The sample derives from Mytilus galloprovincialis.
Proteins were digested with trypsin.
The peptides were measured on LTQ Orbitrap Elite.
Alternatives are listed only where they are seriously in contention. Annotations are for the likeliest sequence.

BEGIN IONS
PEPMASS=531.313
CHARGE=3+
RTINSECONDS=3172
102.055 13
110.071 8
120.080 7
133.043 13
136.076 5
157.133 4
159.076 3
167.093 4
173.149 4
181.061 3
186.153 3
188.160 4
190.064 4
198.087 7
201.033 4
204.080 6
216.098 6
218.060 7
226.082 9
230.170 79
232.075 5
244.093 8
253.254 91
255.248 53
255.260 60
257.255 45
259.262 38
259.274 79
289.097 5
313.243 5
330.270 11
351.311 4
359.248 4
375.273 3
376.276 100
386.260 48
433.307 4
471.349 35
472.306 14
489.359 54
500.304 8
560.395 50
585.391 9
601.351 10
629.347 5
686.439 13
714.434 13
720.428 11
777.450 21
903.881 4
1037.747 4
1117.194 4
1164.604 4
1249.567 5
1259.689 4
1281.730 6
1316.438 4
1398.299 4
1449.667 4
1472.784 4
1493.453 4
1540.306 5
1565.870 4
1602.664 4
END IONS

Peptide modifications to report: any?
Yes; a TMT 6/10/11-plex tag on K2, carbamidomethylation on C7 and a TMT 6/10/11-plex tag on K10.

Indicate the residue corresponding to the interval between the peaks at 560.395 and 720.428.
The spacing comes out at 160.033. That corresponds to cysteine (C) with carbamidomethylation, residue mass 160.031.

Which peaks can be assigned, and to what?
y1 +K[TMT6plex] (376.276); y2 +I (489.359); y3 +A (560.395); y4 +C[Carbamidomethyl] (720.428); y5 +G (777.450); b2 +IK[TMT6plex] (471.349); b3 +N (585.391); b4 +E (714.434); y1-NH3 (359.248); a4 (686.439); GC[Carbamidomethyl]A internal (289.097); K[TMT6plex]NE internal (601.351); E immonium (102.055); C(cam) immonium (133.043); cleaved tag (230.170)

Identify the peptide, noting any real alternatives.
IK[TMT6plex]NETGC[Carbamidomethyl]AIK[TMT6plex] (prob. 0.99)

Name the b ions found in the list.
b2, b3 and b4.

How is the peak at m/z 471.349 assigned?
It is b2 at m/z 471.349: the first 2 residues (IK), charge 1+.

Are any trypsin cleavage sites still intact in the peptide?
1, located after K2.